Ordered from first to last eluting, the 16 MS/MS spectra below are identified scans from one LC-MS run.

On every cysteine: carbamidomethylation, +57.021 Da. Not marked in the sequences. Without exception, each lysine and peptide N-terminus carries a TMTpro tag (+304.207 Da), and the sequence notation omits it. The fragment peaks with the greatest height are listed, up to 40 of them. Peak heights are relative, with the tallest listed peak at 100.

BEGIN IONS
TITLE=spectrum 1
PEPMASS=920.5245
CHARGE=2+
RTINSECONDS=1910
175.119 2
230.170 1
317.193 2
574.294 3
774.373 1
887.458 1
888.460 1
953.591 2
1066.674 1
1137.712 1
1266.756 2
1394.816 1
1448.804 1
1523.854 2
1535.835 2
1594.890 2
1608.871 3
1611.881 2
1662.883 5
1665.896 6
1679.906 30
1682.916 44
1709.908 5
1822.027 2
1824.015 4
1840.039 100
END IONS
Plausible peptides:
1) SKELAEQEAAR [fairly confident]
Ions assigned:
175.119 y1
317.193 y3
574.294 y5
774.373 y7
887.458 y8
888.460 y8+i
953.591 b3
1066.674 b4
1137.712 b5
1266.756 b6
1394.816 b7
1448.804 y10
1523.854 b8
1594.890 b9
1840.039 prec

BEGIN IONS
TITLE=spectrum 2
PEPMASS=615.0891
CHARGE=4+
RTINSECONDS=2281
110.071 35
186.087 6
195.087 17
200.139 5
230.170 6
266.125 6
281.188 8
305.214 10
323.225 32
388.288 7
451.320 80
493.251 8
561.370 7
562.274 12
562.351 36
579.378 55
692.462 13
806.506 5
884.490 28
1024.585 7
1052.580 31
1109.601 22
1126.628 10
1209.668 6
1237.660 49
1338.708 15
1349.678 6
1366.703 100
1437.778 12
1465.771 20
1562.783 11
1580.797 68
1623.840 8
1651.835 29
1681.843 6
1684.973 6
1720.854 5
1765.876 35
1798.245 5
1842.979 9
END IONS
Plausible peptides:
1) HGAGGISPAGQEVDANLQK [confident]
Ions assigned:
110.071 imm(H)
186.087 internal GQ
305.214 whole tag
451.320 y1
561.370 y2-H2O
562.351 y2-NH3
579.378 y2
692.462 y3
806.506 y4
884.490 b7
1024.585 a9
1052.580 b9
1109.601 b10
1209.668 a11
1237.660 b11
1338.708 a12
1349.678 b12-NH3
1366.703 b12
1437.778 a13
1465.771 b13
1562.783 b14-H2O
1580.797 b14
1623.840 a15
1651.835 b15
1765.876 b16

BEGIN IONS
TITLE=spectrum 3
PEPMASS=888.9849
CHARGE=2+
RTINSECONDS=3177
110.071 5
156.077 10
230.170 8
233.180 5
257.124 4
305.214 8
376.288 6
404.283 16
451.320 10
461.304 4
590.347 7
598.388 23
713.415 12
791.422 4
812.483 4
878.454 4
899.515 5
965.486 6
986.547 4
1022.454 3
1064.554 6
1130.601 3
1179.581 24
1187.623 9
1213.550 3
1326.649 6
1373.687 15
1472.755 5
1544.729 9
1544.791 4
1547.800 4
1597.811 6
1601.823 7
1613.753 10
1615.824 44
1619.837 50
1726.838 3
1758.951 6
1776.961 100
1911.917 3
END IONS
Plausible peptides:
1) VGEGGSSSVDFK [confident]
Ions assigned:
305.214 whole tag
376.288 a1
404.283 b1
451.320 y1
461.304 b2
590.347 b3
598.388 y2
713.415 y3
791.422 b6
812.483 y4
878.454 b7
899.515 y5
965.486 b8
986.547 y6
1064.554 b9
1130.601 y8
1179.581 b10
1187.623 y9
1326.649 b11
1373.687 y11
1776.961 prec

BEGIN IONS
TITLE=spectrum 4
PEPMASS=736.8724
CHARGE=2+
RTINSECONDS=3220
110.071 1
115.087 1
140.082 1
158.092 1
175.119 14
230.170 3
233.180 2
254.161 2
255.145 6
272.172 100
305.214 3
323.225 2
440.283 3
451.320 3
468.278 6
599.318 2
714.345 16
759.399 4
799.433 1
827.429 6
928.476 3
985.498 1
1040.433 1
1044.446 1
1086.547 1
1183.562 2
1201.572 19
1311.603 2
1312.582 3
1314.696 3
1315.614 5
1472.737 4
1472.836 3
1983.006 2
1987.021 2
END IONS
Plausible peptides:
1) YMDITGTDPR [confident]
Ions assigned:
158.092 y1-NH3
175.119 y1
254.161 y2-H2O
255.145 y2-NH3
272.172 y2
305.214 whole tag
440.283 a1
468.278 b1
599.318 b2
714.345 b3
759.399 y7
799.433 a4
827.429 b4
928.476 b5
985.498 b6
1086.547 b7
1183.562 b8-H2O
1201.572 b8
1472.737 prec

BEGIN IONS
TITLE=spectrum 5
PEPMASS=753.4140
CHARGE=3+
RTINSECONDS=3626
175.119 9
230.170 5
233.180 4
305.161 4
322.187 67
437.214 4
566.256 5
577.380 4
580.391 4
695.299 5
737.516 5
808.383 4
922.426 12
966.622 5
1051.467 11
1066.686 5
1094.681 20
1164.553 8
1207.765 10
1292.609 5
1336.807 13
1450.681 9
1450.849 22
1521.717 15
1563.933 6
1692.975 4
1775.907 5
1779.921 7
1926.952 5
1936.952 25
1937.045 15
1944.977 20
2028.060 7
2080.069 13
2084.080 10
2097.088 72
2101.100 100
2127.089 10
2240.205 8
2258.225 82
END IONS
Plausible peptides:
1) KAGTQIENIEEDFR [confident]
Ions assigned:
175.119 y1
305.161 y2-NH3
322.187 y2
437.214 y3
566.256 y4
695.299 y5
737.516 b1
808.383 y6
922.426 y7
966.622 b4
1051.467 y8
1066.686 a5
1094.681 b5
1164.553 y9
1207.765 b6
1292.609 y10
1336.807 b7
1450.681 y12
1450.849 b8
1521.717 y13
1563.933 b9
1692.975 b10
1937.045 b12
2258.225 prec

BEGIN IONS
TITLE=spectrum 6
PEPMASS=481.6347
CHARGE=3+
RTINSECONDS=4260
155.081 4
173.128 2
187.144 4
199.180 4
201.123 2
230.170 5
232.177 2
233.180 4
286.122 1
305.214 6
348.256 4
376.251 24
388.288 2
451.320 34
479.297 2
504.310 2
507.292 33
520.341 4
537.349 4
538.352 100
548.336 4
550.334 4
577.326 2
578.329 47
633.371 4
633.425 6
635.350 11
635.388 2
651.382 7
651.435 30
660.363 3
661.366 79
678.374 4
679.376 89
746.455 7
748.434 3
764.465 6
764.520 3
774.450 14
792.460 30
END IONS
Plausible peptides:
1) AMATLLSK [confident]
Ions assigned:
173.128 internal LS-CO
201.123 internal LS
305.214 whole tag
348.256 a1
376.251 b1
451.320 y1
479.297 a2
507.292 b2
520.341 y2-H2O
538.352 y2
550.334 a3
578.329 b3
633.425 y3-H2O
651.382 a4
651.435 y3
661.366 b4-H2O
679.376 b4
764.465 a5
764.520 y4
774.450 b5-H2O
792.460 b5

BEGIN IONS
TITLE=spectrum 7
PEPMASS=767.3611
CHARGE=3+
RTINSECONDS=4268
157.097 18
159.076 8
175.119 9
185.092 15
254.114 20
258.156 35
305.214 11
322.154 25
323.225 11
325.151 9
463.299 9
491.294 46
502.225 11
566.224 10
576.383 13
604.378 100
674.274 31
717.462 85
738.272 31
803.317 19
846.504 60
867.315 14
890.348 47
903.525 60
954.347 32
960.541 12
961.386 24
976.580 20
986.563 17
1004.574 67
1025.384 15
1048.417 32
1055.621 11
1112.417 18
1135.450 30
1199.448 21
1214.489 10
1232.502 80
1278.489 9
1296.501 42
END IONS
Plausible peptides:
1) WLLEGTPSSASEGDEDM[Oxidation]R [confident]
Ions assigned:
157.097 internal PS-CO
159.076 internal GT
175.119 y1
185.092 internal PS
258.156 y2-CH4SO
305.214 whole tag
322.154 y2
463.299 a1
491.294 b1
502.225 y4-CH4SO
566.224 y4
576.383 a2
604.378 b2
674.274 y6-CH4SO
717.462 b3
738.272 y6
803.317 y7-CH4SO
846.504 b4
867.315 y7
890.348 y8-CH4SO
903.525 b5
954.347 y8
961.386 y9-CH4SO
976.580 a6
986.563 b6-H2O
1004.574 b6
1025.384 y9
1048.417 y10-CH4SO
1112.417 y10
1135.450 y11-CH4SO
1199.448 y11
1232.502 y12-CH4SO
1278.489 y12-H2O
1296.501 y12

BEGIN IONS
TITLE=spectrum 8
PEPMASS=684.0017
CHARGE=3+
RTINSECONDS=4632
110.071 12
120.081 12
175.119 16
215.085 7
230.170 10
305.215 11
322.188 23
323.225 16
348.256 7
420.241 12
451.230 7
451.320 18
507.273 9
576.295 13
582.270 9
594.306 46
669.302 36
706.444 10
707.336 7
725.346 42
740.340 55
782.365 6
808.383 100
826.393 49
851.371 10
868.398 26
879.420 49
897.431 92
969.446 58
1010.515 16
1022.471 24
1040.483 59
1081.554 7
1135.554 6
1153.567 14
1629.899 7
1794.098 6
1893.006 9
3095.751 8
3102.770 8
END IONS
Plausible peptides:
1) DSSMTAIATQASMEFR [confident]
Ions assigned:
120.081 imm(F)
175.119 y1
305.215 whole tag
322.188 y2
420.241 b1
451.230 y3
507.273 b2
576.295 b3-H2O
582.270 y4
594.306 b3
669.302 y5
707.336 b4-H2O
725.346 b4
740.340 y6
808.383 b5-H2O
826.393 b5
851.371 y7-NH3
868.398 y7
879.420 b6-H2O
897.431 b6
969.446 y8
1010.515 b7
1022.471 y9-H2O
1040.483 y9
1081.554 b8
1135.554 y10-H2O
1153.567 y10

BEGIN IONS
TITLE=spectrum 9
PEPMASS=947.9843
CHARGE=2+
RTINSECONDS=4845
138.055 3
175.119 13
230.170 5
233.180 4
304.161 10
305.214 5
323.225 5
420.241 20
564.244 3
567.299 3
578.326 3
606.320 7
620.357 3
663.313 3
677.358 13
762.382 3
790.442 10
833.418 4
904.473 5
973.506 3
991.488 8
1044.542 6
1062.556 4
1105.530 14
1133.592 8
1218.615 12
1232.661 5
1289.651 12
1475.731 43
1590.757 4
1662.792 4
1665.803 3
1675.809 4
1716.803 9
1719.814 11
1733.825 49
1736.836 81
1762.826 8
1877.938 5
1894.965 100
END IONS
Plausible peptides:
1) DWALNSAAVVMEER [confident]
Ions assigned:
175.119 y1
304.161 y2
305.214 whole tag
420.241 b1
564.244 y4
578.326 a2
606.320 b2
663.313 y5
677.358 b3
762.382 y6
790.442 b4
833.418 y7
973.506 b6-H2O
991.488 y9
1044.542 b7-H2O
1062.556 b7
1105.530 y10
1133.592 b8
1218.615 y11
1232.661 b9
1289.651 y12
1475.731 y13
1894.965 prec

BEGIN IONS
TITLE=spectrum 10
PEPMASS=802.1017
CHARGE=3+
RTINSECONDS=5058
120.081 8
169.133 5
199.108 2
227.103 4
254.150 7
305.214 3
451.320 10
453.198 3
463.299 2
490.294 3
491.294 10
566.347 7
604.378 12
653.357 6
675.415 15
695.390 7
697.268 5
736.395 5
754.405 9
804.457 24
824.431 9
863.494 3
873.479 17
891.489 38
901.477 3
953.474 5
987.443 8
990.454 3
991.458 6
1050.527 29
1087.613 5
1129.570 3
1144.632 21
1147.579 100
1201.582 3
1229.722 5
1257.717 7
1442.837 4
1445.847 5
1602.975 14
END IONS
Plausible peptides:
1) WLAESPVGLPPEEEDK [confident]
Ions assigned:
199.108 internal PE-CO
227.103 internal PE
254.150 internal PVG
305.214 whole tag
451.320 y1
453.198 internal PPEE
463.299 a1
491.294 b1
566.347 y2
604.378 b2
675.415 b3
695.390 y3
697.268 internal PPEEED
804.457 b4
824.431 y4
863.494 a5
873.479 b5-H2O
891.489 b5
953.474 y5
1050.527 y6
1087.613 b7
1129.570 y7-H2O
1144.632 b8
1147.579 y7
1229.722 a9
1257.717 b9

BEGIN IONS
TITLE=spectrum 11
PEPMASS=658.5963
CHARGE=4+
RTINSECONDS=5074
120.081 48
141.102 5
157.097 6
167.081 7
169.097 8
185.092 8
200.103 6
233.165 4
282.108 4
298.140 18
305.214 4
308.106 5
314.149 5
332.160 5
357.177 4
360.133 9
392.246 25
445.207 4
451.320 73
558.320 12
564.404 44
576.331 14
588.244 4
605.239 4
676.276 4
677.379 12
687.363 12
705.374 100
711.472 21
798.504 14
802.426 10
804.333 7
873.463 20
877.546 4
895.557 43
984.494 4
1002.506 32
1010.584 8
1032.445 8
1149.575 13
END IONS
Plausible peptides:
1) SPSEPAEFCAQLDPSFIK [confident]
Ions assigned:
120.081 imm(F)
141.102 internal PA-CO
157.097 internal PS-CO
167.081 internal PS-H2O
169.097 internal PA
185.092 internal PS
200.103 internal AQ
298.140 internal EPA
305.214 whole tag
308.106 internal FC
314.149 internal PSF-H2O
332.160 internal PSF
357.177 internal QLD
360.133 internal CAQ
392.246 b1
445.207 internal PAEF
451.320 y1
558.320 b3-H2O
564.404 y2
576.331 b3
605.239 internal PAEFC
676.276 internal PAEFCA
677.379 a4
687.363 b4-H2O
705.374 b4
711.472 y3
798.504 y4
802.426 b5
873.463 b6
877.546 y5-H2O
895.557 y5
984.494 b7-H2O
1002.506 b7
1010.584 y6
1149.575 b8

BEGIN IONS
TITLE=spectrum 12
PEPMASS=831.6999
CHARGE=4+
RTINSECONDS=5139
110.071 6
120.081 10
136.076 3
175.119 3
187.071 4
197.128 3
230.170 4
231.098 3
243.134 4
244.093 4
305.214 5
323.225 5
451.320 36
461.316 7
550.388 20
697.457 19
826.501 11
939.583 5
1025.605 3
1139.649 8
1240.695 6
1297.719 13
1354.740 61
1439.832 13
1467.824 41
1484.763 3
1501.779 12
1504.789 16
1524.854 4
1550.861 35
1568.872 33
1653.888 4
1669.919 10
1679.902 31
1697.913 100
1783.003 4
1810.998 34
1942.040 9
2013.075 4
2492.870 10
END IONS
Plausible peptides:
1) RPPPSSVNTGGITEIMAEGGELEFVK [confident]
Ions assigned:
120.081 imm(F)
187.071 internal EG
231.098 internal TE
243.134 internal EI
244.093 internal EGG
305.214 whole tag
451.320 y1
461.316 b1
550.388 y2
697.457 y3
826.501 y4
939.583 y5
1025.605 b7
1139.649 b8
1240.695 b9
1297.719 b10
1354.740 b11
1439.832 a12
1467.824 b12
1550.861 b13-H2O
1568.872 b13
1669.919 a14
1679.902 b14-H2O
1697.913 b14
1783.003 a15
1810.998 b15
1942.040 b16
2013.075 b17

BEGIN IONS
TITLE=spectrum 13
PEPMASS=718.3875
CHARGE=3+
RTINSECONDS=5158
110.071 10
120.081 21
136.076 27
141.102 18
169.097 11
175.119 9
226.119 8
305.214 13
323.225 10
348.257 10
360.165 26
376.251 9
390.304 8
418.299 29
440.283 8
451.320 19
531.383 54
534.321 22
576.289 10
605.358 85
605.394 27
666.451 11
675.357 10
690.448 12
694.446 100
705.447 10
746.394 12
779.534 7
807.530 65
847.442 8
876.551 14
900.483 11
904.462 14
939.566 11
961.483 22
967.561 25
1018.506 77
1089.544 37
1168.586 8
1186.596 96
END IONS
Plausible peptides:
1) LLYLCPAGGGTAVQWSR [confident]
Ions assigned:
136.076 imm(Y)
141.102 internal PA-CO
169.097 internal PA
175.119 y1
226.119 internal PAG
305.214 whole tag
390.304 a1
418.299 b1
531.383 b2
576.289 y4
666.451 a3
675.357 y5
694.446 b3
746.394 y6
779.534 a4
807.530 b4
847.442 y7
904.462 y8
939.566 a5
961.483 y9
967.561 b5
1018.506 y10
1089.544 y11
1168.586 y12-H2O
1186.596 y12

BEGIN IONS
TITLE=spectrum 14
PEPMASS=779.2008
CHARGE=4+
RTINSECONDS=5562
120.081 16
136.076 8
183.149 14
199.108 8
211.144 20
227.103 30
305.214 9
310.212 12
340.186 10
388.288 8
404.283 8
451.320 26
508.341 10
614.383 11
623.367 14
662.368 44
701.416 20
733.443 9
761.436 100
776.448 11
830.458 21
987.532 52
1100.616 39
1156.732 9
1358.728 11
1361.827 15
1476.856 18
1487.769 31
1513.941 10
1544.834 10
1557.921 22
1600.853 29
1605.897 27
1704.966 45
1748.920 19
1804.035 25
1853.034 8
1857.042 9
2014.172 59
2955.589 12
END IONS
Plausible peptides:
1) VEEVPELPLVVEDKVESYK [confident]
Ions assigned:
136.076 imm(Y)
183.149 internal LP-CO
199.108 internal PE-CO
211.144 internal LP
227.103 internal PE
305.214 whole tag
310.212 internal PLV
340.186 internal PEL
404.283 b1
451.320 y1
614.383 y2
662.368 b3
701.416 y3
733.443 a4
761.436 b4
776.448 internal VEDK
830.458 y4
987.532 b6
1100.616 b7
1361.827 y6
1476.856 y7
1605.897 y8
1704.966 y9
1804.035 y10
2014.172 y12

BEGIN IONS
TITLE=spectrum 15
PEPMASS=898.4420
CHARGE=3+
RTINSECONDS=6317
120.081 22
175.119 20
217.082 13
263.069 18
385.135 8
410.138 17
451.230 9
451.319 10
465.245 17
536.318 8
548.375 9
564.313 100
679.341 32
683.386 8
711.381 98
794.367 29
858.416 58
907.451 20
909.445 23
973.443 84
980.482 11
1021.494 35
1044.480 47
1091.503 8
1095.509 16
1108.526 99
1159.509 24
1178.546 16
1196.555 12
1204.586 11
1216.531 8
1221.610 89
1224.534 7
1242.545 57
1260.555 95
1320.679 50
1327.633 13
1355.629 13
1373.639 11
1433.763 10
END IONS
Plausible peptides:
1) CVFM[Oxidation]DADTLVLSNIDDLFER [confident]
Ions assigned:
120.081 imm(F)
175.119 y1
217.082 internal DT
263.069 internal M[Oxidation]D
410.138 internal FM[Oxidation]D
451.230 y3
465.245 b1
536.318 a2
564.313 b2
679.341 y5
683.386 a3
711.381 b3
794.367 y6
858.416 b4
907.451 y7
909.445 y16-H2O^2
973.443 b5
980.482 b6-CH4SO
1021.494 y8
1044.480 b6
1091.503 y9-NH3
1095.509 b7-CH4SO
1108.526 y9
1159.509 b7
1196.555 b8-CH4SO
1204.586 y10-NH3
1221.610 y10
1242.545 b8-H2O
1260.555 b8
1320.679 y11
1355.629 b9-H2O
1373.639 b9
1433.763 y12

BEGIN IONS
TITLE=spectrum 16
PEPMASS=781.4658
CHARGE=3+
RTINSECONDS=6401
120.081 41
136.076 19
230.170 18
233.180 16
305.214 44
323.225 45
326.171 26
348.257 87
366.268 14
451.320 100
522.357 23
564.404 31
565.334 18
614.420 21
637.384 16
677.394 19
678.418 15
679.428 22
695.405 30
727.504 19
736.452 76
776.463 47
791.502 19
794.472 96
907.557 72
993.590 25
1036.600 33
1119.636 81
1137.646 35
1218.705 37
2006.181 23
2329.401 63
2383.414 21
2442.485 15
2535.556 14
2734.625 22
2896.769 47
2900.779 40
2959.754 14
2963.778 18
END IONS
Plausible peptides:
1) GFVSVLETVIGTVGDIK [confident]
Ions assigned:
120.081 imm(F)
305.214 whole tag
451.320 y1
564.404 y2
677.394 b4-H2O
679.428 y3
695.405 b4
736.452 y4
776.463 b5-H2O
794.472 b5
907.557 b6
993.590 y7
1036.600 b7
1119.636 b8-H2O
1137.646 b8
1218.705 b9-H2O

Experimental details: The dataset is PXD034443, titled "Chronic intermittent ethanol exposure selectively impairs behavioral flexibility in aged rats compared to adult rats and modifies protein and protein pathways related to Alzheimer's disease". Taxon: Rattus norvegicus. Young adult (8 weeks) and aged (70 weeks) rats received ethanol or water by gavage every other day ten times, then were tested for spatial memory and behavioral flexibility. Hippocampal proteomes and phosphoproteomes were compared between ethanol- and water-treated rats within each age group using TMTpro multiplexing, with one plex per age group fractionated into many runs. Conditions of this sample: material: hippocampus; time: aged (70 weeks old at start); tmt mix: ethanol gavage and water gavage rats; fraction: 22. Digestion enzyme: trypsin. MS instrument: Q Exactive HF.